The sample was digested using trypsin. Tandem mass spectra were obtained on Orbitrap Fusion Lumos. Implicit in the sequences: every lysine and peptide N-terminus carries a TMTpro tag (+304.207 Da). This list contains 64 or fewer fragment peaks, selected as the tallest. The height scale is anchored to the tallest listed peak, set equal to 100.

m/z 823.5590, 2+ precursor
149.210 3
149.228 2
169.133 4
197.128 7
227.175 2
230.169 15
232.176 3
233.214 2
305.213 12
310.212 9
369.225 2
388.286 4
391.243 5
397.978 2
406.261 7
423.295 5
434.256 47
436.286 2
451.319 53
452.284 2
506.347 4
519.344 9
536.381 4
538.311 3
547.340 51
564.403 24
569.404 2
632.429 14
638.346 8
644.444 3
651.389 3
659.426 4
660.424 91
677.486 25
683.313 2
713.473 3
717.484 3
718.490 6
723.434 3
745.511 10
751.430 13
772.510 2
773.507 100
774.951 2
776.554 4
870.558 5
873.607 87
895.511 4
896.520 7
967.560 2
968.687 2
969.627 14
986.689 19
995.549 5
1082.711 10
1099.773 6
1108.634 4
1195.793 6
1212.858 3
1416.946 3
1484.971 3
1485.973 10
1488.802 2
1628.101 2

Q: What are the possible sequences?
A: ELLLPVLIK
Reliability: firm
Close rivals: none in contention

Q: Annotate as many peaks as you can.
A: y1 = 451.319, y2 = 564.403, y3 = 677.486, y4 = 776.554, y5 = 873.607, y6 = 986.689, y7 = 1099.773, y8 = 1212.858, b1 = 434.256, b2 = 547.340, b3 = 660.424, b4 = 773.507, b5 = 870.558, b6 = 969.627, b7 = 1082.711, b8 = 1195.793, a1 = 406.261, a2 = 519.344, a3 = 632.429, a4 = 745.511, PV-CO internal = 169.133, PV internal = 197.128, LL internal = 227.175, LPV internal = 310.212, LLPV internal = 423.295, whole tag = 305.213

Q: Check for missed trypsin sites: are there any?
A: Zero missed sites.

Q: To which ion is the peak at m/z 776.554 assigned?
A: It is y4 at m/z 776.554: the last 4 residues (VLIK), charge 1+.